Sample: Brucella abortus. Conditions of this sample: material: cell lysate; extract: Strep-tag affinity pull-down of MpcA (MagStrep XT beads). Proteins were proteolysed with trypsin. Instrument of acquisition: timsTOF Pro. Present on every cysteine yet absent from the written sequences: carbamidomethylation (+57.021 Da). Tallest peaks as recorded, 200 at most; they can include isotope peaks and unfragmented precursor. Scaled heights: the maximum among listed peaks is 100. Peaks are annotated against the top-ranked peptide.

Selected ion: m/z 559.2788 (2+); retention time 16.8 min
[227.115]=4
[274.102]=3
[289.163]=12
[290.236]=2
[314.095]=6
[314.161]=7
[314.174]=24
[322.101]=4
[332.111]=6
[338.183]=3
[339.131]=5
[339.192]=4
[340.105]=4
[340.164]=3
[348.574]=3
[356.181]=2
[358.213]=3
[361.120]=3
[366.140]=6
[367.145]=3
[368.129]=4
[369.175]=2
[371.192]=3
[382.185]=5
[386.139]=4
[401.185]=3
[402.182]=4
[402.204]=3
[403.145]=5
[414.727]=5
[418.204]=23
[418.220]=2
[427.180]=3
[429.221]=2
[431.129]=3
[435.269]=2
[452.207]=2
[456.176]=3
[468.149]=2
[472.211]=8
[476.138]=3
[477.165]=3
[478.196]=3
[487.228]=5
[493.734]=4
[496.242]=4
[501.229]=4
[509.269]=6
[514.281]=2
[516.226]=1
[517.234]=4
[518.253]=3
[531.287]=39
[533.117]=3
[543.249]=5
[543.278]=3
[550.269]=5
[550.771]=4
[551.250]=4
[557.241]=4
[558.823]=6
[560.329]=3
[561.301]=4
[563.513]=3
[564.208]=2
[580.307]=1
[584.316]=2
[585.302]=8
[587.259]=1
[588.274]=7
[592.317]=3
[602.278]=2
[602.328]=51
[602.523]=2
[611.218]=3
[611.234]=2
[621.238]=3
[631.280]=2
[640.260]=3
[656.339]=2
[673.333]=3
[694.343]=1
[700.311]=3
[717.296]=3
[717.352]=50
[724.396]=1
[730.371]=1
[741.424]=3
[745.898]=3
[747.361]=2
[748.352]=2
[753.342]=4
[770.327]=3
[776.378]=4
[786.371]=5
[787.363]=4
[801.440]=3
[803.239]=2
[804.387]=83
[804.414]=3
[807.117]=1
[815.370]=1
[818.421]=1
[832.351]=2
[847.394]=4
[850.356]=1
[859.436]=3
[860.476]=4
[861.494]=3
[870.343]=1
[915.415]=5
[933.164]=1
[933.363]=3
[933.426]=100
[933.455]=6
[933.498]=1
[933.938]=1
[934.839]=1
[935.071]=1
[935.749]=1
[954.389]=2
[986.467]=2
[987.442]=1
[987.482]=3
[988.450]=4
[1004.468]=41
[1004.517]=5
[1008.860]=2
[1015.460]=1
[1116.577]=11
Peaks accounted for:
  289.163 y2+ +NR
  418.204 y3+ +E
  531.287 y4+ +L
  602.328 y5+ +A
  717.352 y6+ +D
  804.387 y7+ +S
  933.426 y8+ +E
  1004.468 y9+ +A
  314.174 b3+ +LAE
  516.226 b5+ +SD
  587.259 b6+ +A
  401.185 y3-NH3+
  584.316 y5-H2O+
  585.302 y5-NH3+
  786.371 y7-H2O+
  787.363 y7-NH3+
  915.415 y8-H2O+
  986.467 y9-H2O+
  987.442 y9-NH3+
  493.734 y9-H2O++
  550.269 precursor-H2O++
  274.102 int. SDA
  332.111 int. ESD
  403.145 int. AESD
  550.771 precursor-H2O++ M+1
Suggested sequence: LAESDALENR - 0.99
Molecular formula: C45H76N14O19 | Error: +1.7 ppm | Cleavages seen: 8 of 9 | Organism: Brucella abortus